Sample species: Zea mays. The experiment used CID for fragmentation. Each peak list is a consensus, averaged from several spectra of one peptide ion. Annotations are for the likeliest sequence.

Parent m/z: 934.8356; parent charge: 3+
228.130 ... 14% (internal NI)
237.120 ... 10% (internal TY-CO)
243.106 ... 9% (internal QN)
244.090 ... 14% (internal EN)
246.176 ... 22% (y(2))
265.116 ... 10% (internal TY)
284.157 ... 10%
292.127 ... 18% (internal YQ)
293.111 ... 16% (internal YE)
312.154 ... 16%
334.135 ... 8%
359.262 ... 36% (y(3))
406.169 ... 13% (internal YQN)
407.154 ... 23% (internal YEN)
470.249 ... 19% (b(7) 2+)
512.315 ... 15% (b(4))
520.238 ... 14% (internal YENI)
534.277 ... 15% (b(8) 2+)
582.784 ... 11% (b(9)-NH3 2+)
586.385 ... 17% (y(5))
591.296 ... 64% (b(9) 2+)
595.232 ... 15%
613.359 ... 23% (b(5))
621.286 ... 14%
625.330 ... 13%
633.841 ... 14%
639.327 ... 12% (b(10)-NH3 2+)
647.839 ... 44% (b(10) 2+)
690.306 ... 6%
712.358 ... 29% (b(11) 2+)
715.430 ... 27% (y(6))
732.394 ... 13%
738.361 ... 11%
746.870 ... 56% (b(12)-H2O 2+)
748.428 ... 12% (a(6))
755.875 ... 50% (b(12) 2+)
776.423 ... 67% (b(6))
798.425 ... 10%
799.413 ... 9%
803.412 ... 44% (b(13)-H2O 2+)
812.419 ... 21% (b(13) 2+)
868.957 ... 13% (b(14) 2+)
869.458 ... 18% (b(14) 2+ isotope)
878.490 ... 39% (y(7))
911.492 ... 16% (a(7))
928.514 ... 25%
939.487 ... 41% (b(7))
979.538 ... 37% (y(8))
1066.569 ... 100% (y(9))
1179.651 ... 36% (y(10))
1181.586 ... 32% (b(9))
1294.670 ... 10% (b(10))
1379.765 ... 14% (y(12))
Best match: LRLETYYQNIESLLSTYENIIVK 99%
Mods: none
Elemental formula: C128H204N30O40